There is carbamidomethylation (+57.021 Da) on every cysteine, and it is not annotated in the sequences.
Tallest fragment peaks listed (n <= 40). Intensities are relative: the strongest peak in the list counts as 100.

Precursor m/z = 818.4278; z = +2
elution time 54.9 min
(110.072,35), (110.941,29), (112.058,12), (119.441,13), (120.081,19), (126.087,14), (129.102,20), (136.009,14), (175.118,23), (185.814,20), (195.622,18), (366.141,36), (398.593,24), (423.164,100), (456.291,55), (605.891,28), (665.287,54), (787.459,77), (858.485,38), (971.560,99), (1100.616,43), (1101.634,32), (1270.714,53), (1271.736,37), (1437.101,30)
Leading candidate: [+42.0106]-GEHGLELASMIPALR, 99%
Mass error: -2.4 ppm; Explained intensity: 66%; Cleavages seen: 8 of 14; Protein's organism: Homo sapiens
Identified fragments: b4 (423.164), y9 (971.560), y7 (787.459), y4 (456.291), b6 (665.287), y12 (1270.714), y10 (1100.616), y8 (858.485), b3 (366.141), immonium H (110.072), y1 (175.118)

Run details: Derived from Homo sapiens. Proteolytic enzyme: trypsin. Ions fragmented via HCD.